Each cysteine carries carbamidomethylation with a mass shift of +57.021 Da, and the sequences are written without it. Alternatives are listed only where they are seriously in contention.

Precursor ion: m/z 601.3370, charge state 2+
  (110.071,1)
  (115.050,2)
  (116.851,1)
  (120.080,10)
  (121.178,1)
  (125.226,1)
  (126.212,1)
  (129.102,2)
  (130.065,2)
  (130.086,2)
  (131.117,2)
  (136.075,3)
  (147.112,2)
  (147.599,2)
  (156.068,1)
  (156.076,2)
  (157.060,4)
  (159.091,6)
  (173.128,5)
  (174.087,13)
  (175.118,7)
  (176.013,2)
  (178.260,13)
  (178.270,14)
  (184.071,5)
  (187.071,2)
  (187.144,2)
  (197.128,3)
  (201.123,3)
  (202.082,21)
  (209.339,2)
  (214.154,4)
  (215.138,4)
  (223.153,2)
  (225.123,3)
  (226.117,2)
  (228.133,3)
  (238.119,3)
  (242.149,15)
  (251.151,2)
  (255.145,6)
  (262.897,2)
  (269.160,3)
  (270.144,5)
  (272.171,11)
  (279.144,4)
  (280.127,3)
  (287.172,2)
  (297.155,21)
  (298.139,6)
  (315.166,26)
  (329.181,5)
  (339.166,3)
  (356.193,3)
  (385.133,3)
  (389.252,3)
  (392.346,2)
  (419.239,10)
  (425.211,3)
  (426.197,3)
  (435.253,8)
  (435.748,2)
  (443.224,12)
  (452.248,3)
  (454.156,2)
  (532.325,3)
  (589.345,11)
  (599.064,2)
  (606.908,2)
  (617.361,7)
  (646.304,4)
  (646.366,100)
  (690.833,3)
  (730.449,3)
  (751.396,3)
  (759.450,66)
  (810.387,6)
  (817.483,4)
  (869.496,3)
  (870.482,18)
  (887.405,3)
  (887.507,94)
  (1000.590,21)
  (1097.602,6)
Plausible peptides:
* NSILWQKANK 90%
PTMs: none
Share of listed intensity explained: 35%
Protein: Titin (TTN, A0A2I3N7F4)
Location: 26669-26678
Precursor neutral mass: 1200.659 Da
Fragment ions: y1 at 147.112 | y7 at 887.507 | y8 at 1000.590 | b2 at 202.082 | b3 at 315.166 | b7 at 870.482 | b7²⁺ at 435.748 | y1-H2O at 129.102 | y1-NH3 at 130.086 | b2-H2O at 184.071 | b3-H2O at 297.155 | b3-NH3 at 298.139 | a2 at 174.087 | a3 at 287.172 | imm. W at 159.091

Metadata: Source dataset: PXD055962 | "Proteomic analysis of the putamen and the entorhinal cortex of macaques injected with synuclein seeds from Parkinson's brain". The sample: organism: Papio (baboon). Enzyme: trypsin. Spectra were acquired by HCD fragmentation; the instrument was Orbitrap Fusion Lumos.